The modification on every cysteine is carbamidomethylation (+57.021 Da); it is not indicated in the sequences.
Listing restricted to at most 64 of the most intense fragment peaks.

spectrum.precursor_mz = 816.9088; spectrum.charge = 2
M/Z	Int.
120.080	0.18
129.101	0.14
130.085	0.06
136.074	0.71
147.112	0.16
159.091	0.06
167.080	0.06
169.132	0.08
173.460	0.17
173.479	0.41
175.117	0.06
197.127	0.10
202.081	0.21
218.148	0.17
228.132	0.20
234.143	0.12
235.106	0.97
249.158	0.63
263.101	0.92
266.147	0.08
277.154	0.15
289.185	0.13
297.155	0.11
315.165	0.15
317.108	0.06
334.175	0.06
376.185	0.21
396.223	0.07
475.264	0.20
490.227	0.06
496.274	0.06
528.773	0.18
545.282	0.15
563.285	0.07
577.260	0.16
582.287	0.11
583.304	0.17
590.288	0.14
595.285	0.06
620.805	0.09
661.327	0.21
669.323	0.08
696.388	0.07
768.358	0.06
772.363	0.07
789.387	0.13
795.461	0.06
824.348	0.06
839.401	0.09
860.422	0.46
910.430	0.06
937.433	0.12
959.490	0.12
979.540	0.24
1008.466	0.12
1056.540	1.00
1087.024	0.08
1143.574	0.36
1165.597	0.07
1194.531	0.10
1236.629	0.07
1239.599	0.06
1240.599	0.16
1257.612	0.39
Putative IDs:
1. DFINSPVAQADWAAK [0.99]
PTMs: none
Chemical formula: C74H109N19O23
Precursor error: +5.3 ppm
Intensity explained: 64%
Cleavages seen: 13 of 14
Taxon: Labeo rohita
Neutral mass: 1631.803 Da
Stretches of unproven order: D1-F2
Fragment ions: 120.080 is imm. F | 129.101 is y(1)-H2O | 130.085 is y(1)-NH3 | 147.112 is y(1) | 159.091 is imm. W | 169.132 is internal-PV-CO | 197.127 is internal-PV | 202.081 is internal-NS | 218.148 is y(2) | 228.132 is internal-IN | 235.106 is a(2) | 263.101 is b(2) | 289.185 is y(3) | 297.155 is internal-INS-H2O | 315.165 is internal-INS | 376.185 is b(3) | 396.223 is internal-PVAQ | 475.264 is y(4) | 490.227 is b(4) | 528.773 is y(10)++ | 563.285 is y(11)-H2O++ | 577.260 is b(5) | 582.287 is internal-PVAQAD | 590.288 is y(5) | 661.327 is y(6) | 772.363 is y(7)-NH3 | 789.387 is y(7) | 860.422 is y(8) | 959.490 is y(9) | 1056.540 is y(10) | 1143.574 is y(11) | 1239.599 is y(12)-H2O | 1240.599 is y(12)-NH3 | 1257.612 is y(12)
Likely also present: YLGELSDAHNLAADPSVISYVSK (3+, m/z 817.08): 234.143 is y(2) | 277.154 is b(2) | 334.175 is b(3) | 496.274 is y(4) | 583.304 is y(5) | 696.388 is y(6) | 795.461 is y(7) | 979.540 is y(9) | 1165.597 is y(11)

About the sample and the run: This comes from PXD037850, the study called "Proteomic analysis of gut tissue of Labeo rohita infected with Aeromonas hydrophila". Organism(s): Labeo rohita. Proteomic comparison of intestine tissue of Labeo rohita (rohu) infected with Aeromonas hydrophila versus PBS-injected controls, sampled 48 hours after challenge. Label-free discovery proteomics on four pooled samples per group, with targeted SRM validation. Sample details: material: intestine tissue; treatment: vehicle (PBS injection); time: 48 hours post infection. Enzyme used for proteolysis: trypsin. Fragmentation was carried out by HCD, with Orbitrap Fusion as the instrument.